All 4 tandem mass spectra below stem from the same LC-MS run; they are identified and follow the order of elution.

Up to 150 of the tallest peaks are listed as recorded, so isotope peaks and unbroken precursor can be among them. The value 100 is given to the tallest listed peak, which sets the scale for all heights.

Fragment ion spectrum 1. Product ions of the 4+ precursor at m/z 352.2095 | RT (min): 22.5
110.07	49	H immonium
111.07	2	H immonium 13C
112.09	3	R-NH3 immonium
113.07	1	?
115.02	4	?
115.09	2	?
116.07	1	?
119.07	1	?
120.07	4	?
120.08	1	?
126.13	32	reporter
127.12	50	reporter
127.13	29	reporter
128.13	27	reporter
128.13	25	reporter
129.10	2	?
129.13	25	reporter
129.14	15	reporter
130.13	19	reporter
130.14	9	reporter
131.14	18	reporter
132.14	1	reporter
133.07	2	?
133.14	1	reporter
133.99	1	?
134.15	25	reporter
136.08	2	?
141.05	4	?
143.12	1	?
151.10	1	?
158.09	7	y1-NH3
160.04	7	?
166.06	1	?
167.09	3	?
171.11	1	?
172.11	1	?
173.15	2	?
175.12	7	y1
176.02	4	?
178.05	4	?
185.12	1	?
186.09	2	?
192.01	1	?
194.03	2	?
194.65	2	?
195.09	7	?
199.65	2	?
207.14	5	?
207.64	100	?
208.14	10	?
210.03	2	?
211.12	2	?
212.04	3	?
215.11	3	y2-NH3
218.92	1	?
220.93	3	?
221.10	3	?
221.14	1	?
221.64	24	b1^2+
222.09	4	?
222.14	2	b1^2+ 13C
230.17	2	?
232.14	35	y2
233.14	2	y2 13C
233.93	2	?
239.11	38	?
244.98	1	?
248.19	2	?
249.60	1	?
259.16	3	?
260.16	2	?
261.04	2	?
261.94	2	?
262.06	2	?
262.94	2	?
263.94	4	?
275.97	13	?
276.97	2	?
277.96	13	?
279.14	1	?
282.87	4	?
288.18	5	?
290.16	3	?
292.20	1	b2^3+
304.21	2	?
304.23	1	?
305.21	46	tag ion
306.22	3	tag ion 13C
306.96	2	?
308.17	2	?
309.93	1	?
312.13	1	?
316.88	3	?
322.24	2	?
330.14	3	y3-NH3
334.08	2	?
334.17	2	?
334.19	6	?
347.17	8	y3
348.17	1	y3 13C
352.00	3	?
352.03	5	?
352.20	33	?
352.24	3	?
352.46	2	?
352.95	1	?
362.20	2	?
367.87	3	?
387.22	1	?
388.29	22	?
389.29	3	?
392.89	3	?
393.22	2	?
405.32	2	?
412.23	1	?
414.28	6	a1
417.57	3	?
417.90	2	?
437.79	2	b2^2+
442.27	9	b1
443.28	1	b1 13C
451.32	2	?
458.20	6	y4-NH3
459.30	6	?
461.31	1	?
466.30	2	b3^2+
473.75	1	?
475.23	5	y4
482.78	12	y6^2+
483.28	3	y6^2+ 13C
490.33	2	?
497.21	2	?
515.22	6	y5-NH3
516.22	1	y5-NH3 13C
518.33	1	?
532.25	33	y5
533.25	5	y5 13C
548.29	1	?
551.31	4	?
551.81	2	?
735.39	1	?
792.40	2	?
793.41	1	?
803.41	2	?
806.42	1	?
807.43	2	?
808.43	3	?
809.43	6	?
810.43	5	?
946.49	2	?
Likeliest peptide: (+304.21)-HK(+304.21)GQDGR
Conf.: very strong

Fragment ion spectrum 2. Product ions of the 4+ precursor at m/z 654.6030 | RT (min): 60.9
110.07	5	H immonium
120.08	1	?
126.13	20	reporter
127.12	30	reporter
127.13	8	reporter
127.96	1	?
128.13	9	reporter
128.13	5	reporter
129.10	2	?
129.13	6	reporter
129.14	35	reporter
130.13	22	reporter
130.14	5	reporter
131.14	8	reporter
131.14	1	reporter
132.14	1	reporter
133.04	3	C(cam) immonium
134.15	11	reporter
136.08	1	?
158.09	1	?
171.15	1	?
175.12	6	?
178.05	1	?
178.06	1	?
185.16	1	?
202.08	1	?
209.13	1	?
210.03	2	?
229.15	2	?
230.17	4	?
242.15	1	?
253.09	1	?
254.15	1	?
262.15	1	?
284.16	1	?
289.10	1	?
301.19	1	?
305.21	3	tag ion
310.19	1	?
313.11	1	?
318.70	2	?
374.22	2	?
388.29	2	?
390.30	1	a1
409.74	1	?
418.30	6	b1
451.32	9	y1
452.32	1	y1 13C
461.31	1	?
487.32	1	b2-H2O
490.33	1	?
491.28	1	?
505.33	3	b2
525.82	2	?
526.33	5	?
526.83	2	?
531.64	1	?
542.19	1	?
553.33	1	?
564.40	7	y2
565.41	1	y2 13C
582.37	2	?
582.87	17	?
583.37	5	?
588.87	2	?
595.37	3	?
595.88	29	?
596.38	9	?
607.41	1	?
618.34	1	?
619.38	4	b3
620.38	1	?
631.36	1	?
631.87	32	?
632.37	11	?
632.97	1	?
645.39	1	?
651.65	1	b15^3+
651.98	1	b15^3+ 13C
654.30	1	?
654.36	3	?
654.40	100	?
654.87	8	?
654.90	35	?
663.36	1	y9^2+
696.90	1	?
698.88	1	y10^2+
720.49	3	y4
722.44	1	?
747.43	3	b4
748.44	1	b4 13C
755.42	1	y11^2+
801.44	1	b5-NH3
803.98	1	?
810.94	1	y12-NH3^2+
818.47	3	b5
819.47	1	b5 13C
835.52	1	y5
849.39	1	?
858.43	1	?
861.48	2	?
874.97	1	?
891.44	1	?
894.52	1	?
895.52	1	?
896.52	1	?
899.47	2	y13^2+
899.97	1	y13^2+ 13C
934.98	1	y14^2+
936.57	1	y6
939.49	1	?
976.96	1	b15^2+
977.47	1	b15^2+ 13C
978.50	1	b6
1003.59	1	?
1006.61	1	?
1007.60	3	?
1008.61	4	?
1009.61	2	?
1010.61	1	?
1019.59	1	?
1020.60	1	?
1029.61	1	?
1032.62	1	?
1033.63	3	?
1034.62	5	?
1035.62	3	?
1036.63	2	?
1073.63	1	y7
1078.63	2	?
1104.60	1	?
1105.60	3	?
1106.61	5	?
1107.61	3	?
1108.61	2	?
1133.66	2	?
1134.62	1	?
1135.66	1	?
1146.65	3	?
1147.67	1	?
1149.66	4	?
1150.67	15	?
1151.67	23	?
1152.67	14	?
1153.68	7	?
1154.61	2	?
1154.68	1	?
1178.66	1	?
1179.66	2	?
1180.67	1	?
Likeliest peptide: (+304.21)-LSNQAC(+57.02)QLAHDHTDGVIK(+304.21)
Conf.: very strong
Looks chimeric with: (+304.21)-LAMTGAGIDR (2+), giving y1 175.12, b3 620.38, y9 891.44, b8 1019.59, b9 1134.62

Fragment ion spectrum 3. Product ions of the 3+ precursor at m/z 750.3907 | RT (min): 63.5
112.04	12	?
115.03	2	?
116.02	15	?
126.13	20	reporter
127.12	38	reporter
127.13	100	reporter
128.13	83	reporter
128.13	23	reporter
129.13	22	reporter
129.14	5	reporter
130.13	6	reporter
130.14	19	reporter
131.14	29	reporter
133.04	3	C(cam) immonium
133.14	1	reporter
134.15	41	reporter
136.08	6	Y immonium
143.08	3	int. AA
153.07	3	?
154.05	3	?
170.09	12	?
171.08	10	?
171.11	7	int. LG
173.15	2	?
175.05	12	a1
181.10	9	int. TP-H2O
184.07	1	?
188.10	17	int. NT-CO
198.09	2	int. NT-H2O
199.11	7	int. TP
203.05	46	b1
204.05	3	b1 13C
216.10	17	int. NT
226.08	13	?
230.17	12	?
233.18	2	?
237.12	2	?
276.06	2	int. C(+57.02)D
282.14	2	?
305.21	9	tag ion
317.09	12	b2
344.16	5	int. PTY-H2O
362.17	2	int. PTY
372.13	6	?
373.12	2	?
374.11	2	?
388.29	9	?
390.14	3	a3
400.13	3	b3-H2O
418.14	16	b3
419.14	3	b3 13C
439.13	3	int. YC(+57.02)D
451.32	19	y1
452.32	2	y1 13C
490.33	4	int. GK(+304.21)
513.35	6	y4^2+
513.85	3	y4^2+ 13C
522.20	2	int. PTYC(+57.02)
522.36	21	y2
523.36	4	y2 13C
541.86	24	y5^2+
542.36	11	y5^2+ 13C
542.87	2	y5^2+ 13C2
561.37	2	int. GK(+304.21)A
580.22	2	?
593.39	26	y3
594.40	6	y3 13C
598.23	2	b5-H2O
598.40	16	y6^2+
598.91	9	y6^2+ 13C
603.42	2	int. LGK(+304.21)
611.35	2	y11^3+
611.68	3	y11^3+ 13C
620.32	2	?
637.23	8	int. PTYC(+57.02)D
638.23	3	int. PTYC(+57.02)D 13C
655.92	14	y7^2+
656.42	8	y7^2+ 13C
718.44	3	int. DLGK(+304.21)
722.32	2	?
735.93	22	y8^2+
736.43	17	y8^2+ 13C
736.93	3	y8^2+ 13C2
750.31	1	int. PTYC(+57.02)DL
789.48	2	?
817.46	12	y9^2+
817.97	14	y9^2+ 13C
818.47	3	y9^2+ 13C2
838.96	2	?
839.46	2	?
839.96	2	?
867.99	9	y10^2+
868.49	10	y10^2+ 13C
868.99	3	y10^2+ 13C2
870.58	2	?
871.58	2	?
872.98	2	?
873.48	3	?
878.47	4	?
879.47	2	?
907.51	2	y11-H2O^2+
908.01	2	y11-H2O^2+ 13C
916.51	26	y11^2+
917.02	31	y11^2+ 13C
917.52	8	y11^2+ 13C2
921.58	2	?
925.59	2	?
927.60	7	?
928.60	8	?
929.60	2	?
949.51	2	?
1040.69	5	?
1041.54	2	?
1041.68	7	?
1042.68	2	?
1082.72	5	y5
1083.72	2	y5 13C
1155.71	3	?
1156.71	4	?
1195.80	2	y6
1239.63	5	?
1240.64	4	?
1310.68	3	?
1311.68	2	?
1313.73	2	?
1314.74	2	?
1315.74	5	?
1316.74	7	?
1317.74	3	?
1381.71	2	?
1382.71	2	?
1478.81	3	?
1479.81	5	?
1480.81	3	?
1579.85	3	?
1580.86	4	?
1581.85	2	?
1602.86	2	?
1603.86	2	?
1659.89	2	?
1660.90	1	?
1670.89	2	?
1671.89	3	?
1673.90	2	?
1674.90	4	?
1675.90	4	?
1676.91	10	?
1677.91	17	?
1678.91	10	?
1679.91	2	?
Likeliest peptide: (+42.01)-C(+57.02)NTPTYC(+57.02)DLGK(+304.21)AAK(+304.21)
Conf.: very strong

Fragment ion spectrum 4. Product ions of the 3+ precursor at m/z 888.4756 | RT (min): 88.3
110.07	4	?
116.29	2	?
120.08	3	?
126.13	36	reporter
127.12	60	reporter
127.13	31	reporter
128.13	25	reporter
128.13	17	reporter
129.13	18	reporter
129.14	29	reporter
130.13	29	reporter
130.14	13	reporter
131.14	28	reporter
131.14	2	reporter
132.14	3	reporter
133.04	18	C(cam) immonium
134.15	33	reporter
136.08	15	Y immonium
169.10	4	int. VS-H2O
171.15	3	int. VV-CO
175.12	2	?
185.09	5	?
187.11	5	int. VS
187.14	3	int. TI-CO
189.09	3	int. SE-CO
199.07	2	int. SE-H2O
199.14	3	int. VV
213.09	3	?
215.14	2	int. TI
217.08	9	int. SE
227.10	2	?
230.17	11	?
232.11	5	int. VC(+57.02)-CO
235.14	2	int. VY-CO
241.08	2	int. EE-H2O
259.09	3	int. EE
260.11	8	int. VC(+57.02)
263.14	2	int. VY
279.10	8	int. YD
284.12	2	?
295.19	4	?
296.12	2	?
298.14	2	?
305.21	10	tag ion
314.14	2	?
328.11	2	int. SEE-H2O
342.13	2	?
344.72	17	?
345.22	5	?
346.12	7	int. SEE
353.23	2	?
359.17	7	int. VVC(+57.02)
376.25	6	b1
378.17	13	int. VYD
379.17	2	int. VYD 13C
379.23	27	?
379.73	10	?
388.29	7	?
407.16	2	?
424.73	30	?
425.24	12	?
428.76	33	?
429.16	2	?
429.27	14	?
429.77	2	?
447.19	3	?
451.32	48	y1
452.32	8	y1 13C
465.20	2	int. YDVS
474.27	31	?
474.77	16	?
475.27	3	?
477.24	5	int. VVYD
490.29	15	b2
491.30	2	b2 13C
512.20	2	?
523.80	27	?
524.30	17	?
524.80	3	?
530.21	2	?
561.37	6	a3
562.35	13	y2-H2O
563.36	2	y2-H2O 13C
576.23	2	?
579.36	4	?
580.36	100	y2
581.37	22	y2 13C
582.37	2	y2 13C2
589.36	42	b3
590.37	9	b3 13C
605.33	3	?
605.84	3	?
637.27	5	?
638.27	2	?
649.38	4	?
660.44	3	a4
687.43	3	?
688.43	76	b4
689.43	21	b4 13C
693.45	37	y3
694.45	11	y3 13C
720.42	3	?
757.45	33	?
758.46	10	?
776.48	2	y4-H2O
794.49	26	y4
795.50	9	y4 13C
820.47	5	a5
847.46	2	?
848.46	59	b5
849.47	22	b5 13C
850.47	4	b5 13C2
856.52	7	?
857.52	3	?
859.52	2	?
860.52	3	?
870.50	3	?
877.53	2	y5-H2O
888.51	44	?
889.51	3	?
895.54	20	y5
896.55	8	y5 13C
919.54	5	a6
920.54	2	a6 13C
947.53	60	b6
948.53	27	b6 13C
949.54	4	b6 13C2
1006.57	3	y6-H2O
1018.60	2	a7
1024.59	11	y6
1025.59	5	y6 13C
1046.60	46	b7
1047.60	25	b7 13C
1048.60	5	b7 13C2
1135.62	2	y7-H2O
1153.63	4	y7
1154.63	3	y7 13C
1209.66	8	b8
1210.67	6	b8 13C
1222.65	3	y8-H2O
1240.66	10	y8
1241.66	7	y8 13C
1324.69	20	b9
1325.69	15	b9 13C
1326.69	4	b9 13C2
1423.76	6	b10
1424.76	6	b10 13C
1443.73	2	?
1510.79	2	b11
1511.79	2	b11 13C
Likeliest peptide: (+304.21)-ANVVC(+57.02)VVYDVSEETTIEK(+304.21)
Conf.: very strong

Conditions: The study covers Acyrthosiphon pisum and Mus musculus. Recorded for this sample: material: tissue membrane protein fraction (pooled TMT mix of six tissues); tmt channels: kidney, heart, brain, liver, brown adipose tissue, white adipose tissue (2 replicates each), tissue mixture; extract: SDC-ACE enriched de-palmitoylated peptides; method: TMTpro labelling, high pH RP fractionation, Orbitrap Exploris 480, HCD; fraction: high pH fraction 04. Digestion enzyme: trypsin. Spectra were acquired by HCD fragmentation.